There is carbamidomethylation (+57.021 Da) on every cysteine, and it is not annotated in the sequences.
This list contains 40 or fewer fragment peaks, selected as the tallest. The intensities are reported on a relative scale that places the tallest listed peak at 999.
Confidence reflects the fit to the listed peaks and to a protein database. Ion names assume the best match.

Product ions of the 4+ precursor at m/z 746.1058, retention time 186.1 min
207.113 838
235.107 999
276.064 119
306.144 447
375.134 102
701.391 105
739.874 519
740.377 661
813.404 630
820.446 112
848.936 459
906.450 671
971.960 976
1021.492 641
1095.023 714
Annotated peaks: y(15)^2 at 739.874; y(16)^2 at 813.404; y(17)^2 at 848.936; y(18)^2 at 906.450; y(19)^2 at 971.960; y(20)^2 at 1021.492; y(21)^2 at 1095.023; b(2) at 235.107; b(3) at 306.144; a(2) at 207.113; internal CD at 276.064; internal CDV at 375.134; y(15)^2 iso1 at 740.377
Proposed sequence: YAALCDVFVMDAFGTAHRAEGSTHGVAK
Conf.: 0.90
Modifications: only the fixed ones
Formula: C130H197N37O40S2
Monoisotopic mass: 2980.3960 Da
Mass error: -0.6 ppm
Explained intensity: 97%
Protein: Phosphoglycerate kinase (pgk, Q88D64)
Location: 129-156

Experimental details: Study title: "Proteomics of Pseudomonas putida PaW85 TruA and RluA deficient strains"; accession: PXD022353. Taxon: Pseudomonas putida KT2440. Recorded for this sample: strain: PaW85 (KT2440 isogenic); material: whole cells; genotype: rluA deletion; medium: M9 glucose + casamino acids; time: mid-log phase. The protein sample was treated with trypsin for digestion. The mass spectrometer was LTQ Orbitrap XL.